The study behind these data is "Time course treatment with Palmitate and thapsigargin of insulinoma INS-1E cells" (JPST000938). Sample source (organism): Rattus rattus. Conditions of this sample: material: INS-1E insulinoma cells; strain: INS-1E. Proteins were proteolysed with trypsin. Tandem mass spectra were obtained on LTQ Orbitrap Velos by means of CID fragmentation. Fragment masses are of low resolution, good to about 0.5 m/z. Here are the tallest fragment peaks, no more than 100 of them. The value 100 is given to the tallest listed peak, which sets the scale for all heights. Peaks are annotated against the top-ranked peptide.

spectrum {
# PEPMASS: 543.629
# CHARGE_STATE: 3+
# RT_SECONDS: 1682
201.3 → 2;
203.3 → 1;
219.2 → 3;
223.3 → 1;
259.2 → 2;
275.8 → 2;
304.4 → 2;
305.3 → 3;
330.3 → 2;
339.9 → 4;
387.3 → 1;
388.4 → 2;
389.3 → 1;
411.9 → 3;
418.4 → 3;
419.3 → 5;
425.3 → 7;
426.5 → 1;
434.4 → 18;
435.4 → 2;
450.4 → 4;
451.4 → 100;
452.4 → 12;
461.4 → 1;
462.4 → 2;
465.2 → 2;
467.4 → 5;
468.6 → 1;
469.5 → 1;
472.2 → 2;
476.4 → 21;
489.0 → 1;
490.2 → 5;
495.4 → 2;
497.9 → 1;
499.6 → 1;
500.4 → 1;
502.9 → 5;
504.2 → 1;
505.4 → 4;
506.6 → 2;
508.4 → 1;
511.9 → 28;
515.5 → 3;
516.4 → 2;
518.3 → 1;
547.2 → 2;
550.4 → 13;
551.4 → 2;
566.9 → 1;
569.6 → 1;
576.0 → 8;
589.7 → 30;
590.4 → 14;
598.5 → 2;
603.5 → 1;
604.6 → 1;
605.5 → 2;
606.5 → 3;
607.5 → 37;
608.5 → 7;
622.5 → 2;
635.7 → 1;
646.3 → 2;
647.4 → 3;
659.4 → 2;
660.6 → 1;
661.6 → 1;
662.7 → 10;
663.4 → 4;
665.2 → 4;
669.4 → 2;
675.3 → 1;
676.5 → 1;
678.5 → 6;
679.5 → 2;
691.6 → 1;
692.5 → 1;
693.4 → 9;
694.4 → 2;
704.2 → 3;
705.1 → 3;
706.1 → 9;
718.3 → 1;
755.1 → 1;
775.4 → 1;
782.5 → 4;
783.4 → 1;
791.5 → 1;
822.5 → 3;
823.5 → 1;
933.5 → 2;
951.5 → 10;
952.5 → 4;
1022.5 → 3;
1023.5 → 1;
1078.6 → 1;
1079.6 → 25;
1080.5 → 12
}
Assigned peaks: [(451.4, "y1+"), (607.5, "y3+"), (589.7, "b8++ or y8-H2O++"), (511.9, "b6++"), (1079.6, "b7+"), (476.4, "b5++"), (434.4, "b1+"), (550.4, "y2+"), (452.4, "y1+ 13C"), (1080.5, "b7+ 13C"), (951.5, "b5+"), (693.4, "b3+"), (608.5, "y3+ 13C"), (678.5, "y4+"), (502.9, "b6-H2O++"), (505.4, "a2+"), (339.9, "y4++"), (952.5, "b5+ 13C"), (822.5, "b4+"), (1022.5, "b6+"), (515.5, "b2-H2O+"), (411.9, "b4++"), (435.4, "b1+ 13C"), (551.4, "y2+ 13C"), (694.4, "b3+ 13C"), (275.8, "y2++"), (679.5, "y4+ 13C"), (1023.5, "b6+ 13C"), (823.5, "b4+ 13C")]
Possible peptides:
  [iTRAQ8plex]-EVC[Carbamidomethyl]EEAGVK[iTRAQ8plex]: almost certain
Monoisotopic mass: 1627.8701 Da; Backbone bonds with an ion: 7 of 8; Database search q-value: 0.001; Protein: Diphosphoinositol polyphosphate phosphohydrolase 1 (Nudt3, Q566C7); Protein positions: 66-74; Precursor neutral mass: 1627.865 Da